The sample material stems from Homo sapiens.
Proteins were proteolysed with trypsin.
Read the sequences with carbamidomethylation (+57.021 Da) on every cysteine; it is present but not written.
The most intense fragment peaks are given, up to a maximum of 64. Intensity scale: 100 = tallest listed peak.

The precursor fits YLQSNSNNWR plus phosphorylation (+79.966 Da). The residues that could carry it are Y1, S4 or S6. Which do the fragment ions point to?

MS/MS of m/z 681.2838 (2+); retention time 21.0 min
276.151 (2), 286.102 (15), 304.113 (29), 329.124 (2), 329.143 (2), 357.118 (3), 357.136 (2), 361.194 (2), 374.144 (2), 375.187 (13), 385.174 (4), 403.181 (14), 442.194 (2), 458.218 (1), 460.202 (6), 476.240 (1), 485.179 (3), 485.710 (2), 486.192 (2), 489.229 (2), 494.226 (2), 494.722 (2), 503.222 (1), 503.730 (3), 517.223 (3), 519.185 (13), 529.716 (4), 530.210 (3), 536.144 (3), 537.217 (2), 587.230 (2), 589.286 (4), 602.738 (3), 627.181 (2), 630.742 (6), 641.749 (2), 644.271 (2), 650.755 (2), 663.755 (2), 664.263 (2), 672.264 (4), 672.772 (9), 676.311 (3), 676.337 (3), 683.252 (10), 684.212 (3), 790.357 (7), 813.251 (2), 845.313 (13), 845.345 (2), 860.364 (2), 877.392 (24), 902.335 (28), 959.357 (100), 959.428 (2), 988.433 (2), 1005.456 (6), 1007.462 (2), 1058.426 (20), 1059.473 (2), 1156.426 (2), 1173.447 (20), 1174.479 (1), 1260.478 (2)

A fit to b2 at 357.118, y7 at 877.392 and y8 at 1005.456 is obtained with Y1 and not with S4. Compatible with y6 at 790.357, y7 at 877.392 and y8 at 1005.456: Y1. Not compatible: S6. The modification is assigned to Y1: Y[Phospho]LQSNSNNWR.

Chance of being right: 99%
Explained peaks:
a2: 329.124
b2: 357.118
y2: 361.194
y3-NH3: 458.218
b3: 485.179
y8-H2O 2+: 494.226
y8-NH3 2+: 494.722
y8 2+: 503.222
y4: 589.286
precursor-NH3 2+: 672.772
y5: 676.311
y6: 790.357
y7-NH3: 860.364
y7: 877.392
y8-NH3: 988.433
y8: 1005.456